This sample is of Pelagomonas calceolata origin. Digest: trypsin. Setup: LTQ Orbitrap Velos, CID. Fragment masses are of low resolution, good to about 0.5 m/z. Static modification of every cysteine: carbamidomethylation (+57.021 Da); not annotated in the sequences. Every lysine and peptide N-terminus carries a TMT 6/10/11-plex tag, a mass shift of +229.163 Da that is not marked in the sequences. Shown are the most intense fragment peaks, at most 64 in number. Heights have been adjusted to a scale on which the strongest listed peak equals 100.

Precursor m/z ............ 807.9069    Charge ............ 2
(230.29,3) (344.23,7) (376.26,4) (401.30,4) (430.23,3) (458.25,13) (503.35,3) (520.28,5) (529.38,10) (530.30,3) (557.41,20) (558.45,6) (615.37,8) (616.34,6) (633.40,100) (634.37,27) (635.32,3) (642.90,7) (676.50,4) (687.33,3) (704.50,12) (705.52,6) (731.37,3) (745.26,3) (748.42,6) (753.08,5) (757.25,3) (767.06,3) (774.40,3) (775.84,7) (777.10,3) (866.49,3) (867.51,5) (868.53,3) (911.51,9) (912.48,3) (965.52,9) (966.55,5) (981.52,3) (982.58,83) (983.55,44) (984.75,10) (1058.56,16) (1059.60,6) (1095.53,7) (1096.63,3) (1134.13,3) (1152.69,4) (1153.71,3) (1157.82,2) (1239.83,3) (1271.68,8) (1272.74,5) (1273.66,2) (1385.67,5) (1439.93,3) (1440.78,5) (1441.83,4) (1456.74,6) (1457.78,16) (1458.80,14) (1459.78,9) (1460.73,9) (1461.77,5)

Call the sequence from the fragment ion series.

The precursor ion (m/z 807.9069, charge 2+) has a neutral mass of 1613.799 Da.

The y series is read from the C-terminus and starts from water plus a proton (19.018):
y ion 376.26: +357.24 = a mass that would fit K(+229.16)
y ion 520.28: +144.02 = maybe G + S; order not shown
y ion 633.40: +113.12 = L/I
y ion 748.42: +115.02 = D
y ion 911.51: +163.09 = Y
y ion 1058.56: +147.05 = F
y ion 1271.68: +213.12 = maybe G + R, or N + V; order not shown
Last y -> MH+ (whole peptide): 343.13 = N with the terminal +229.16

We read the b series from the N-terminus, starting from a proton (1.007):
b1 344.23: +343.22 = N with the terminal +229.16
b2 401.30: +57.07 = G
b3 458.25: +56.95 = G
b4 557.41: +99.16 = V
b5 704.50: +147.09 = F
b6 867.51: +163.01 = Y
b7 982.58: +115.07 = D
b8 1095.53: +112.95 = L/I
b9 1152.69: +57.16 = G
b10 1239.83: +87.14 = S
b ion 1440.78: +200.95 = maybe N + S; order not shown
Last b ion to whole peptide (MH+, less water): 156.02 = R

That gives NGGVFYDLGS[gap 200.95]R; these steps do not settle the rest. Leu and Ile weigh the same, so both are written L.

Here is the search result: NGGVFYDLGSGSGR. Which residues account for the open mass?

GSG accounts for the 200.95 gap (calc. 201.075).
Peptide mass: 1613.800 Da (calculated).

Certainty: 99%
Explained peaks: [(344.23, "b1"), (376.26, "y4"), (401.30, "b2"), (458.25, "b3"), (503.35, "y6-NH3"), (520.28, "y6"), (529.38, "a4"), (557.41, "b4"), (558.45, "b4 isotope"), (615.37, "y7-H2O"), (633.40, "y7"), (634.37, "y7 isotope"), (676.50, "a5"), (704.50, "b5"), (705.52, "b5 isotope"), (731.37, "y8-NH3"), (748.42, "y8"), (867.51, "b6"), (868.53, "b6 isotope"), (911.51, "y9"), (912.48, "y9 isotope"), (965.52, "b7-NH3"), (966.55, "b7-NH3 isotope"), (982.58, "b7"), (983.55, "b7 isotope"), (1058.56, "y10"), (1059.60, "y10 isotope"), (1095.53, "b8"), (1096.63, "b8 isotope"), (1152.69, "b9"), (1153.71, "b9 isotope"), (1239.83, "b10"), (1271.68, "y13"), (1272.74, "y13 isotope"), (1440.78, "b13"), (1441.83, "b13 isotope")]